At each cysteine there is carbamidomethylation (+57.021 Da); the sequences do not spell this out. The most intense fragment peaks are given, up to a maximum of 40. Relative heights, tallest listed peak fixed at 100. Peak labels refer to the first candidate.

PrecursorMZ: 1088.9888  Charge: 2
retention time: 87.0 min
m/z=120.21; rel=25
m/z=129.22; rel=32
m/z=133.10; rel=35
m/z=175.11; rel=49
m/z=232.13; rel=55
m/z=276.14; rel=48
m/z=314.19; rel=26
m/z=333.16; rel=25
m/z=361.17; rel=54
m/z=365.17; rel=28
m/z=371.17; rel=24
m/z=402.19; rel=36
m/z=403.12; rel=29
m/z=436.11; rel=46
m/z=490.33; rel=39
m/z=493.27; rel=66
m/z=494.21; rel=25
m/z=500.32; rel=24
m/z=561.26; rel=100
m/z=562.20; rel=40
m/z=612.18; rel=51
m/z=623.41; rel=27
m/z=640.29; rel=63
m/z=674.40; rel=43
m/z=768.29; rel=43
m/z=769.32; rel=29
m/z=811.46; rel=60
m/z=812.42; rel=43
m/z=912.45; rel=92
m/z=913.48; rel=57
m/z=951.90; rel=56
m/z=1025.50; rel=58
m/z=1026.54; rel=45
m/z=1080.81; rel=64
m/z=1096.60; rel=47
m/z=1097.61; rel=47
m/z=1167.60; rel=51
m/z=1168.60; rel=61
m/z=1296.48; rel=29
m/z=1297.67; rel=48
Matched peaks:
mz,ion
175.11,y1 +R
232.13,y2 +G
361.17,y3 +E
490.33,y4 +E
561.26,y5 +A
674.40,y6 +I
811.46,y7 +H
912.45,y8 +T
1025.50,y9 +L
1096.60,y10 +A
1167.60,y11 +A
1296.48,y12 +E
276.14,b2 +CD
436.11,b3 +C
493.27,b4 +G
640.29,b5 +F
768.29,b6 +Q
133.10,a1
612.18,a5
120.21,imm. F
494.21,b4 iso1
562.20,y5 iso1
913.48,y8 iso1
1026.54,y9 iso1
Interpretation: CDCGFQLEAALTHIAEEGR
Assignment confidence: 99%
Mods: only the fixed ones; Molecular formula: C90H141N27O32S2; Calculated mass: 2175.9677 Da; Precursor error: -2.2 ppm; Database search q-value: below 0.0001; Neutral mass: 2175.963 Da

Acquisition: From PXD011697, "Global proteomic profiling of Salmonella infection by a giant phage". Conditions of this sample: organism: Salmonella enterica serovar Typhimurium; material: cells; medium: M9CA medium with glucose. Peptides were produced with trypsin as the protease. Spectra from Orbitrap Fusion Lumos. Expect fragment mass errors of up to 0.5 m/z.